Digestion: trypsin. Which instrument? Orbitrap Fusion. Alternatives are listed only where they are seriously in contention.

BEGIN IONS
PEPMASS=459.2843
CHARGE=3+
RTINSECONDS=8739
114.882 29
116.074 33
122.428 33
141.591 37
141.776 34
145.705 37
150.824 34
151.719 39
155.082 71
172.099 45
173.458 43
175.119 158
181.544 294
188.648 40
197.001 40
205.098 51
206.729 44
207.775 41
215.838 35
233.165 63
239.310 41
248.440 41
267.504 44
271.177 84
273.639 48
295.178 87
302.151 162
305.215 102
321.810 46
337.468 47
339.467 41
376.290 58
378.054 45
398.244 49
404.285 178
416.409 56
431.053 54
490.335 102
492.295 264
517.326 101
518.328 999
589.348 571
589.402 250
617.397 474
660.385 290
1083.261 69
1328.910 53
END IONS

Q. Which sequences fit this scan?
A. [+304.2071]-VNVVAPGFIR (prob. 99%)

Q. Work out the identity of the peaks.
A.
518.328 b2
589.348 y5
617.397 b3
660.385 y6
492.295 y4
589.402 a3
404.285 b1
302.151 int. PGF
175.119 y1
490.335 a2
305.215 cleaved tag
295.178 y5^2
271.177 y2-17
155.082 int. PG
376.290 a1
205.098 int. GF

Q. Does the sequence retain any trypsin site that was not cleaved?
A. No missed sites.

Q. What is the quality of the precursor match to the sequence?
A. We calculate m/z 459.2842, so the error is +0.2 ppm.

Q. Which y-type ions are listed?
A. y1, y4, y5 and y6.

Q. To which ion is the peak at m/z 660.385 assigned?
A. The ion y6 accounts for m/z 660.385: the last 6 residues (APGFIR), charge 1+.